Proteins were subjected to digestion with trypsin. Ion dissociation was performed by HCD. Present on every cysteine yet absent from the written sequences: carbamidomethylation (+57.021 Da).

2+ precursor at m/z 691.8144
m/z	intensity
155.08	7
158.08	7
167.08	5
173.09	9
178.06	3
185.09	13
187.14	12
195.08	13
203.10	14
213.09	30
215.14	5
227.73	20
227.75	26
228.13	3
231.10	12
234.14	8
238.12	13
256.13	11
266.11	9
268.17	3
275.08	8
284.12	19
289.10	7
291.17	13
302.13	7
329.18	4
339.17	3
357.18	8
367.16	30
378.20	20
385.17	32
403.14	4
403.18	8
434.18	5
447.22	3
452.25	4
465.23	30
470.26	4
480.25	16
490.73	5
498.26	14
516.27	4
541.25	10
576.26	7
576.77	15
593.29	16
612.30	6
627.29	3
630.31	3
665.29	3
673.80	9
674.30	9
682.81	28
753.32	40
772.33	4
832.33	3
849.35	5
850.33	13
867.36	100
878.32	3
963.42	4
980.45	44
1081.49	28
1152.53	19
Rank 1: ETATLNCQSSGSK
Est. probability: 90%
Monoisotopic mass: 1381.6144 Da
Cleavages seen: 11 of 12
Order not fixed by the main ion series: S12-K13
Assignments:
ion	m/z
internal-TA-H2O	155.08
internal-TA	173.09
internal-TL-CO	187.14
a2	203.10
b2-H2O	213.09
internal-TL	215.14
internal-LN	228.13
b2	231.10
y2	234.14
internal-NC	275.08
b3-H2O	284.12
internal-CQ	289.10
y3	291.17
b3	302.13
internal-TLN	329.18
y4	378.20
b4-H2O	385.17
internal-NCQ	403.14
b4	403.18
y8++	434.18
y5-H2O	447.22
y5	465.23
y9++	490.73
b5-H2O	498.26
b5	516.27
y10++	541.25
y6-NH3	576.26
y11++	576.77
y6	593.29
b6-H2O	612.30
y12++	627.29
b6	630.31
prec-H2O++	682.81
y7	753.32
b7-H2O	772.33
y8-H2O	849.35
y8-NH3	850.33
y8	867.36
y9-NH3	963.42
y9	980.45
y10	1081.49
y11	1152.53